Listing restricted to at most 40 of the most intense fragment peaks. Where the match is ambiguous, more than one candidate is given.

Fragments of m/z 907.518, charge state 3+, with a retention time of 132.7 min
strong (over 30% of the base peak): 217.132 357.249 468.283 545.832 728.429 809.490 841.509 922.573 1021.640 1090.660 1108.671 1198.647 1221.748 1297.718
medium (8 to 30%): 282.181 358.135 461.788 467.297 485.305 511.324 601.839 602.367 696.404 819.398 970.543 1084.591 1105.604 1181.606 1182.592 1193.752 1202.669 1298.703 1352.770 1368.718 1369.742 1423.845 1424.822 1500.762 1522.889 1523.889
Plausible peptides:
* LLRPDTILVSIMAVNNEIGSVQPIK - almost certain
PTMs: none
Molecular formula: C121H210N32O36S
Explained intensity: 80%
Source protein: Cysteine desulfurase (IGS65_003920, A0AAX1K561)
Residues whose order the peaks leave open: L1-T6, G19-V21, P23-K25
Labelled peaks: {"y3": 357.249, "internal-NNE": 358.135, "b8^2": 461.788, "y4-H2O": 467.297, "y4-NH3": 468.283, "y4": 485.305, "b9^2": 511.324, "b10-H2O^2": 545.832, "b11-H2O^2": 602.367, "b6": 696.404, "y7": 728.429, "b7": 809.490, "y8": 841.509, "b8": 922.573, "y9": 970.543, "b9": 1021.640, "y10": 1084.591, "b10-H2O": 1090.660, "b10": 1108.671, "y11-NH3": 1181.606, "a11": 1193.752, "y11": 1198.647, "b11": 1221.748, "y12": 1297.718, "b12": 1352.770, "b13": 1423.845, "b14": 1522.889, "b14 M+1": 1523.889}

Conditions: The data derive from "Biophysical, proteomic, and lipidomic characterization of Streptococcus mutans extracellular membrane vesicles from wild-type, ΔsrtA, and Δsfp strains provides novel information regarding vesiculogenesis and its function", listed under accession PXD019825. Sample organism: Streptococcus mutans serotype C. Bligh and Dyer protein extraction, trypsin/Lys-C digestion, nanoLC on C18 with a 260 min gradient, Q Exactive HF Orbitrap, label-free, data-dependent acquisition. Experimental condition: material: cytoplasmic membrane; medium: Terleckyj defined medium; genotype: wild type. enzyme=trypsin. Measurements were performed with Q Exactive HF as the instrument.